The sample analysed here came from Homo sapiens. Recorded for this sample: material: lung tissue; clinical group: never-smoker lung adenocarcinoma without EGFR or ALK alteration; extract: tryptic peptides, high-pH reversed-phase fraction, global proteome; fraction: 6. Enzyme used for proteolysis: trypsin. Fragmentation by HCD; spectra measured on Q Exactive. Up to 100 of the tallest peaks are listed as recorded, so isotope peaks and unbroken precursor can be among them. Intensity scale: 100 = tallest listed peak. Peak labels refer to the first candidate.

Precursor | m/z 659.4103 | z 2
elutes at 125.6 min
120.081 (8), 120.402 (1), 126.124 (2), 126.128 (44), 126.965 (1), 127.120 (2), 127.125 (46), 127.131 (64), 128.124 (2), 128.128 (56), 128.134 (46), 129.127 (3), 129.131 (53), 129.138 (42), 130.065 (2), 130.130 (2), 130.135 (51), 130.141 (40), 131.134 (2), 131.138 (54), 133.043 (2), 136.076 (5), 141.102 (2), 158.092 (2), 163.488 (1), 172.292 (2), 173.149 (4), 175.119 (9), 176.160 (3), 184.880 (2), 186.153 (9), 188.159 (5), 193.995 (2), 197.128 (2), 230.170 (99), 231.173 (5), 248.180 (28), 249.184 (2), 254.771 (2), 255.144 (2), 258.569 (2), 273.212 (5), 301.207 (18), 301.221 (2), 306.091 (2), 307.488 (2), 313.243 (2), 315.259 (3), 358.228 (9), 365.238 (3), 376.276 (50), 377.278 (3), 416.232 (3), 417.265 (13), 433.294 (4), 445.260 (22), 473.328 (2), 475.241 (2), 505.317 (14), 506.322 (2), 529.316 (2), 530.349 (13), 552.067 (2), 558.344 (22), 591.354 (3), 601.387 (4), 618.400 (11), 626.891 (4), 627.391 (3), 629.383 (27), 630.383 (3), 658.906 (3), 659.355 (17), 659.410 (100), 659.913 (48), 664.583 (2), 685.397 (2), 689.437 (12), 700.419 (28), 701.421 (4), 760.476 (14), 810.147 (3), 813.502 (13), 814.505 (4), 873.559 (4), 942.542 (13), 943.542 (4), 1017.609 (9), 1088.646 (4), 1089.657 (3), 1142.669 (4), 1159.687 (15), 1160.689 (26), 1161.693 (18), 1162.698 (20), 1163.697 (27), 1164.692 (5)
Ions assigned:
- y1, 376.276
- y2, 505.317
- y3, 618.400
- y4, 689.437
- y5, 760.476
- y6, 873.559
- y8, 1017.609
- b1, 301.207
- b2, 358.228
- b3, 445.260
- b4, 558.344
- b5, 629.383
- b6, 700.419
- b7, 813.502
- b8, 942.542
- a1, 273.212
- a3, 417.265
- a4, 530.349
- a5, 601.387
- parent 2+, 659.410
- tag ion, 230.170
- tag reporter, 126.124
- tag reporter, 126.128
- tag reporter, 127.120
- tag reporter, 127.125
- tag reporter, 127.131
- tag reporter, 128.124
- tag reporter, 128.128
- tag reporter, 128.134
- tag reporter, 129.127
- tag reporter, 129.131
- tag reporter, 129.138
- tag reporter, 130.130
- tag reporter, 130.135
- tag reporter, 130.141
- tag reporter, 131.134
- tag reporter, 131.138
- tag ion 13C, 231.173
- y1 13C, 377.278
- y2 13C, 506.322
- b5 13C, 630.383
- parent 2+ 13C, 659.913
- b6 13C, 701.421
- b7 13C, 814.505
- b8 13C, 943.542
Candidate: [TMT6plex]-AGSLAALEK[TMT6plex] [0.99]
Modifications: a TMT 6/10/11-plex tag on the N-terminus and a TMT 6/10/11-plex tag on K9; Precursor error: -0.7 ppm; Explained intensity: 79%; Backbone bonds with an ion: 8 of 8; Protein: Smoothelin (SMTN, P53814); Protein's organism: Homo sapiens; Order not fixed by the main ion series: none